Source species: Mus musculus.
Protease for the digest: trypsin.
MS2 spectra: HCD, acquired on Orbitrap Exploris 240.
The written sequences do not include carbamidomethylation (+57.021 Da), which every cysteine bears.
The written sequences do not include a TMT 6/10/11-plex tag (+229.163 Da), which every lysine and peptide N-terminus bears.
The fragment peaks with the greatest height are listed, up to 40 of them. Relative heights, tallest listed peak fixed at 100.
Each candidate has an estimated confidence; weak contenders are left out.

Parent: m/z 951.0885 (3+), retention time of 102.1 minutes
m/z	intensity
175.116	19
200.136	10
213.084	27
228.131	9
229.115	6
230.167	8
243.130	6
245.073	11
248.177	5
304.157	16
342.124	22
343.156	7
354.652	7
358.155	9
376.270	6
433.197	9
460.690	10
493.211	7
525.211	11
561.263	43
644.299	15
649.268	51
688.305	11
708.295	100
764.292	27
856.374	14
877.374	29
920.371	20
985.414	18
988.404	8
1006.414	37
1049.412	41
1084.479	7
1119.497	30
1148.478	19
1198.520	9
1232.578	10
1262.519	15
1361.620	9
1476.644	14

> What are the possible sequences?
ESDM(ox)PDEVNIDELLELDSEEER
How sure: secure, 99%

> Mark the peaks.
m/z 175.116: y1
m/z 200.136: internal NI-CO
m/z 213.084: internal PD
m/z 228.131: internal NI
m/z 229.115: internal EV
m/z 230.167: tag ion
m/z 243.130: internal EL
m/z 245.073: internal DE
m/z 304.157: y2
m/z 342.124: internal PDE
m/z 343.156: internal EVN
m/z 358.155: internal IDE
m/z 433.197: y3
m/z 561.263: b3
m/z 644.299: b4-CH4SO
m/z 649.268: y5
m/z 708.295: b4
m/z 764.292: y6
m/z 856.374: b6-CH4SO
m/z 877.374: y7
m/z 920.371: b6
m/z 985.414: b7-CH4SO
m/z 988.404: y8-H2O
m/z 1006.414: y8
m/z 1049.412: b7
m/z 1084.479: b8-CH4SO
m/z 1119.497: y9
m/z 1148.478: b8
m/z 1198.520: b9-CH4SO
m/z 1232.578: y10
m/z 1262.519: b9
m/z 1361.620: y11
m/z 1476.644: y12

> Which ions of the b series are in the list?
b3, b4, b6, b7, b8 and b9.

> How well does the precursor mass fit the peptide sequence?
The mass error is -12.9 ppm, as the calculated m/z is 951.1007.